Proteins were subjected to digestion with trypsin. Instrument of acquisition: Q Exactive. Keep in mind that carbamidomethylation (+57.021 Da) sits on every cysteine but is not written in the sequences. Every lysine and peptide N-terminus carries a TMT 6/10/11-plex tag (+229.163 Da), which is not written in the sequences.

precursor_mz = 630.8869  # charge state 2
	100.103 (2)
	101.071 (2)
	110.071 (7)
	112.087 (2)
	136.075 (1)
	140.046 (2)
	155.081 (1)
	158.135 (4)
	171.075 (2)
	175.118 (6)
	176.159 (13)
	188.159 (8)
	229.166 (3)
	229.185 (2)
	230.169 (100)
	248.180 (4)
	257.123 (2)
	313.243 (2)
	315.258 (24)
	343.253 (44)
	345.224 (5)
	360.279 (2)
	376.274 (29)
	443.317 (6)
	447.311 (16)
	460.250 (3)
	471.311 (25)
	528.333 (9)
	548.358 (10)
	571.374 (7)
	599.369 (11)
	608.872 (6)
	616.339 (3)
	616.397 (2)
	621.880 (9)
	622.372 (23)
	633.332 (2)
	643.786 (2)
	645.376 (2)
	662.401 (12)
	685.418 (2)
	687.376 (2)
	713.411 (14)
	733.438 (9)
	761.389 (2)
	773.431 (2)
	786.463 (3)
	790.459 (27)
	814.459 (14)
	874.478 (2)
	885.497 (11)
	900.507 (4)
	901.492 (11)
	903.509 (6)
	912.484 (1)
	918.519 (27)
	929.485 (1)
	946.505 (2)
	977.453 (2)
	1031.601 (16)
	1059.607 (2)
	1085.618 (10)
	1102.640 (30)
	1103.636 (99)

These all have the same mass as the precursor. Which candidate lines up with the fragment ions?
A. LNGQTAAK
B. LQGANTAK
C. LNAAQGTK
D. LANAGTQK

LQGANTAK (B). The number of matched b and y ions is 6 for A, 14 for B, 8 for C and 8 for D.

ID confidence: very high
Ions assigned: 101.071 (imm. Q); 230.169 (whole tag); 257.123 (internal QGA); 315.258 (a1+); 343.253 (b1+); 376.274 (y1+); 443.317 (a2+); 447.311 (y2+); 471.311 (b2+); 528.333 (b3+); 548.358 (y3+); 571.374 (a4+); 599.369 (b4+); 621.880 (precursor-H2O++); 622.372 (precursor-NH3++); 645.376 (y4-NH3+); 662.401 (y4+); 685.418 (a5+); 713.411 (b5+); 733.438 (y5+); 773.431 (y6-NH3+); 786.463 (a6+); 790.459 (y6+); 814.459 (b6+); 885.497 (b7+); 900.507 (y7-H2O+); 901.492 (y7-NH3+); 918.519 (y7+)